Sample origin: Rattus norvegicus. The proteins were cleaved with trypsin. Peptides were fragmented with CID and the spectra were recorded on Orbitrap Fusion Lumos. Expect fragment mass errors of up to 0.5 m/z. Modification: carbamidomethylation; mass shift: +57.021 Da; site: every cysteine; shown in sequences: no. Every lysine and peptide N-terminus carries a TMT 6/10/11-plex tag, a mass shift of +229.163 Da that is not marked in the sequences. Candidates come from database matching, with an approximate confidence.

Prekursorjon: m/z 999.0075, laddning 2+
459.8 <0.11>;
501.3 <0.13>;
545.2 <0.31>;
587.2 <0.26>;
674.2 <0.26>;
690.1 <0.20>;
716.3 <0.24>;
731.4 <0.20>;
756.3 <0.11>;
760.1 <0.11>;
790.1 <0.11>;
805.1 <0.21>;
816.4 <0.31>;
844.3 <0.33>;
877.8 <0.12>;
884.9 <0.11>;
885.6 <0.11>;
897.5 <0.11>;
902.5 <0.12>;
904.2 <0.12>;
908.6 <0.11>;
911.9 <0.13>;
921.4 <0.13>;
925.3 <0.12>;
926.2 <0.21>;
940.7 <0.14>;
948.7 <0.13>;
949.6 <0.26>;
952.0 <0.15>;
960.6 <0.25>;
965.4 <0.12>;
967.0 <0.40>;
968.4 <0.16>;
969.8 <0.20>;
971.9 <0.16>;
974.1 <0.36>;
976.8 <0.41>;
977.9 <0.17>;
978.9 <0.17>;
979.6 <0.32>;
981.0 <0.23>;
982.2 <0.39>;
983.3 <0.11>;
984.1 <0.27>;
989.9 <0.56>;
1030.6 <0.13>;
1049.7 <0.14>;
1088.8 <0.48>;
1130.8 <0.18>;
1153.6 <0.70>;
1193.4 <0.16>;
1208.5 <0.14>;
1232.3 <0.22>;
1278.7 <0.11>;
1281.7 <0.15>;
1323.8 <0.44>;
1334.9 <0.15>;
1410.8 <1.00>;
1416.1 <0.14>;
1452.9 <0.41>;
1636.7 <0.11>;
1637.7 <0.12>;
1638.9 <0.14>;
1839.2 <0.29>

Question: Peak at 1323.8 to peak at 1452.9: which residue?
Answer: Observed difference: 129.1. Matching residue: glutamate (E). Residue mass: 129.0.

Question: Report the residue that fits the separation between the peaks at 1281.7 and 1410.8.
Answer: The residue matching the gap of 129.1 is glutamate (E), residue mass 129.0.

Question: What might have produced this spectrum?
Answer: EGEEGLPLQVEPEWR - 99%

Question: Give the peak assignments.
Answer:
- b3, 545.2
- y4, 587.2
- b4, 674.2
- y5, 716.3
- b5, 731.4
- a6, 816.4
- b6, 844.3
- precursor-H2O++, 989.9
- y9, 1153.6
- b10, 1281.7
- y11, 1323.8
- b11, 1410.8
- y12, 1452.9
- b13, 1636.7
- b13 isotope, 1637.7
- y14, 1638.9